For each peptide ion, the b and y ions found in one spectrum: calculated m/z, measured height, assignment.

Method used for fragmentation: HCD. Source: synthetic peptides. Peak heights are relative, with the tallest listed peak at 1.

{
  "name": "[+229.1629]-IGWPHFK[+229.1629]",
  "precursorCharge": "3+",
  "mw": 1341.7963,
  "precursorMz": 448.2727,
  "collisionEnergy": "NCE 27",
  "peaks": {"330.705": [0.110, "y3++"],"343.254": [0.020, "b1+"],"376.276": [0.350, "y1+"],"379.232": [0.300, "y4++"],"400.276": [0.110, "b2+"],"410.737": [0.550, "b5++"],"484.271": [0.060, "b6++"],"500.782": [0.020, "y6++"],"523.344": [1.000, "y2+"],"586.355": [0.630, "b3+"],"660.403": [0.190, "y3+"],"683.408": [0.030, "b4+"],"757.456": [0.030, "y4+"],"820.467": [0.020, "b5+"]}
}

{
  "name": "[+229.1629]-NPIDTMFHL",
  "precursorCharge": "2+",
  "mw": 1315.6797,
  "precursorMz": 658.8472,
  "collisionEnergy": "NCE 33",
  "peaks": {"132.102": [0.011, "y1+"],"269.161": [1.000, "y2+"],"344.213": [0.311, "b1+"],"416.229": [0.144, "y3+"],"441.266": [0.033, "b2+"],"547.270": [0.011, "y4+"],"554.350": [0.089, "b3+"],"593.300": [0.267, "b8++"],"648.317": [0.122, "y5+"],"669.377": [0.456, "b4+"],"763.344": [0.011, "y6+"],"770.425": [0.367, "b5+"],"901.465": [0.678, "b6+"],"973.481": [0.044, "y8+"],"1048.533": [0.778, "b7+"]}
}

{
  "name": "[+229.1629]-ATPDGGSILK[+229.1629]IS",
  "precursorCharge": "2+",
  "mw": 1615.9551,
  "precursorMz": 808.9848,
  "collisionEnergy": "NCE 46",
  "peaks": {"301.207": [1.000, "b1+"],"402.255": [0.560, "b2+"],"576.392": [0.190, "y3+"],"614.335": [0.350, "b4+"],"671.356": [0.060, "b5+"],"689.476": [0.130, "y4+"],"699.922": [0.040, "b10++"],"728.378": [0.120, "b6+"],"802.560": [0.030, "y5+"],"815.410": [0.330, "b7+"],"889.592": [0.030, "y6+"],"928.494": [0.120, "b8+"],"1003.635": [0.060, "y8+"],"1041.578": [0.080, "b9+"],"1215.715": [0.040, "y10+"],"1398.836": [0.010, "b10+"]}
}

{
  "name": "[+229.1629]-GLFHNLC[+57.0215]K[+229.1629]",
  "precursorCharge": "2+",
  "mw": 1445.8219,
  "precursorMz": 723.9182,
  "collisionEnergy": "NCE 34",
  "peaks": {"287.192": [0.370, "b1+"],"376.276": [0.600, "y1+"],"399.727": [0.050, "b5++"],"400.276": [0.900, "b2+"],"450.750": [0.120, "y5++"],"456.269": [0.040, "b6++"],"524.284": [0.090, "y6++"],"536.306": [0.790, "y2+"],"547.344": [0.980, "b3+"],"580.826": [0.040, "y7++"],"649.390": [0.590, "y3+"],"684.403": [0.600, "b4+"],"763.433": [1.000, "y4+"],"798.446": [0.560, "b5+"],"900.492": [0.880, "y5+"],"911.530": [0.320, "b6+"],"1047.561": [0.470, "y6+"],"1071.561": [0.120, "b7+"],"1160.645": [0.080, "y7+"]}
}

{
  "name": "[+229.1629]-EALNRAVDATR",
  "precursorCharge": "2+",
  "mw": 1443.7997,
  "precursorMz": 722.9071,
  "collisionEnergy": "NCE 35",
  "peaks": {"175.119": [0.430, "y1+"],"276.167": [0.030, "y2+"],"347.204": [1.000, "y3+"],"359.213": [0.160, "b1+"],"407.243": [0.020, "b5++"],"430.250": [0.110, "b2+"],"442.761": [0.010, "b6++"],"462.231": [0.040, "y4+"],"492.295": [0.020, "b7++"],"543.334": [0.080, "b3+"],"543.804": [0.260, "y10++"],"549.809": [0.310, "b8++"],"561.299": [0.020, "y5+"],"585.327": [0.020, "b9++"],"632.336": [0.090, "y6+"],"635.851": [0.090, "b10++"],"657.377": [0.050, "b4+"],"813.478": [0.040, "b5+"],"884.515": [0.020, "b6+"],"983.584": [0.020, "b7+"],"1086.601": [0.020, "y10+"],"1098.610": [0.450, "b8+"],"1169.648": [0.010, "b9+"]}
}

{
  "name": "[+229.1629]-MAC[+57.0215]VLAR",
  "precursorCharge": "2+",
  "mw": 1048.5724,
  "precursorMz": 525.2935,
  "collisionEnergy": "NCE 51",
  "peaks": {"175.119": [1.000, "y1+"],"246.156": [0.090, "y2+"],"345.192": [0.030, "y6++"],"359.240": [0.050, "y3+"],"361.211": [0.320, "b1+"],"432.248": [0.550, "b2+"],"458.309": [0.040, "y4+"],"592.278": [0.660, "b3+"],"618.339": [0.130, "y5+"],"689.376": [0.040, "y6+"],"691.347": [0.050, "b4+"]}
}

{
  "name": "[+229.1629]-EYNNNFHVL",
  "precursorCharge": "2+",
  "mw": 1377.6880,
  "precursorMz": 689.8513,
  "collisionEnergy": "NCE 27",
  "peaks": {"231.170": [0.020, "y2+"],"359.213": [0.010, "b1+"],"368.229": [0.100, "y3+"],"515.298": [0.010, "y4+"],"574.770": [1.000, "b7++"],"624.304": [0.530, "b8++"],"636.319": [0.010, "b3+"],"750.362": [0.020, "b4+"],"864.405": [0.090, "b5+"],"1011.473": [0.220, "b6+"],"1148.532": [0.010, "b7+"]}
}

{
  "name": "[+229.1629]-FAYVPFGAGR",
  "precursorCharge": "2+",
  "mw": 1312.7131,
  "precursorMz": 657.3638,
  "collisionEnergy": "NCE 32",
  "peaks": {"175.119": [0.190, "y1+"],"232.140": [0.040, "y2+"],"360.199": [0.040, "y4+"],"377.239": [0.480, "b1+"],"448.276": [0.320, "b2+"],"507.267": [0.040, "y5+"],"604.320": [0.500, "y6+"],"611.339": [0.570, "b3+"],"703.389": [0.200, "y7+"],"710.407": [1.000, "b4+"],"866.452": [0.330, "y8+"],"937.489": [0.530, "y9+"],"954.529": [0.090, "b6+"],"1011.550": [0.110, "b7+"],"1082.587": [0.100, "b8+"],"1139.609": [0.110, "b9+"]}
}

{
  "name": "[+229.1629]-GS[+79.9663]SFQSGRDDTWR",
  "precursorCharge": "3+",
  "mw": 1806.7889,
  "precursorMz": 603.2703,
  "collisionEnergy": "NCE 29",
  "peaks": {"175.119": [0.760, "y1+"],"287.192": [0.060, "b1+"],"361.198": [0.080, "y2+"],"453.215": [0.140, "y7++"],"454.190": [0.120, "b2+"],"462.246": [1.000, "y3+"],"496.731": [0.260, "y8++"],"558.755": [0.060, "b8++"],"560.760": [0.220, "y9++"],"616.269": [0.280, "b9++"],"634.294": [0.260, "y10++"],"673.782": [0.720, "b10++"],"677.810": [0.590, "y11++"],"688.290": [0.160, "b4+"],"692.300": [0.150, "y5+"],"724.306": [0.100, "b11++"],"816.349": [0.070, "b5+"],"817.346": [0.110, "b12++"]}
}

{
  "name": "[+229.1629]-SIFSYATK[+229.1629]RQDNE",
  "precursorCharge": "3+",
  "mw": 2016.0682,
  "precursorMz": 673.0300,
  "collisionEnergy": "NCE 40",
  "peaks": {"148.060": [0.164, "y1+"],"262.103": [0.060, "y2+"],"317.202": [0.925, "b1+"],"430.286": [0.821, "b2+"],"509.778": [0.060, "y6++"],"560.301": [0.060, "y7++"],"577.355": [0.567, "b3+"],"595.820": [0.060, "y8++"],"661.290": [0.134, "y5+"],"664.387": [1.000, "b4+"],"678.900": [0.164, "b8++"],"756.951": [0.090, "b9++"],"794.402": [0.194, "y11++"],"827.450": [0.269, "b5+"],"850.944": [0.104, "y12++"],"898.487": [0.164, "b6+"],"999.535": [0.075, "b7+"],"1440.728": [0.045, "y10+"]}
}

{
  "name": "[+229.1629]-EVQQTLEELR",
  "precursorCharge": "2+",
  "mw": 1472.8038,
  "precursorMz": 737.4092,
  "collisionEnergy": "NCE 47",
  "peaks": {"175.119": [0.860, "y1+"],"288.203": [0.600, "y2+"],"359.213": [1.000, "b1+"],"417.246": [0.140, "y3+"],"458.281": [0.580, "b2+"],"546.288": [0.040, "y4+"],"586.340": [0.550, "b3+"],"659.372": [0.040, "y5+"],"714.398": [0.280, "b4+"],"760.420": [0.030, "y6+"],"815.446": [0.140, "b5+"],"888.479": [0.020, "y7+"],"928.530": [0.030, "b6+"],"1016.537": [0.020, "y8+"],"1057.573": [0.020, "b7+"],"1115.605": [0.030, "y9+"]}
}

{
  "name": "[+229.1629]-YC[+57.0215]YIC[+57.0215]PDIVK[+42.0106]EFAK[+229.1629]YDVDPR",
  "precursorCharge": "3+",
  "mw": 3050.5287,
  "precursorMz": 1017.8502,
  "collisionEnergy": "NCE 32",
  "peaks": {"175.119": [0.050, "y1+"],"272.172": [1.000, "y2+"],"393.234": [0.020, "b1+"],"486.267": [0.010, "y4+"],"553.264": [0.020, "b2+"],"716.328": [0.030, "b3+"],"829.412": [0.050, "b4+"],"989.442": [0.040, "b5+"],"1144.597": [0.010, "b14++"],"1201.522": [0.030, "b7+"],"1283.642": [0.030, "b16++"],"1390.689": [0.200, "b18++"]}
}

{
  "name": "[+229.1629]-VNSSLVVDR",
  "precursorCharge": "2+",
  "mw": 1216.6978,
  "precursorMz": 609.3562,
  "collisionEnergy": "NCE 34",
  "peaks": {"175.119": [1.000, "y1+"],"290.146": [0.071, "y2+"],"329.239": [0.214, "b1+"],"443.282": [0.071, "b2+"],"617.346": [0.179, "b4+"],"730.430": [0.322, "b5+"],"775.431": [0.036, "y7+"],"829.498": [0.286, "b6+"],"889.474": [0.214, "y8+"],"928.567": [0.071, "b7+"],"1043.593": [0.357, "b8+"]}
}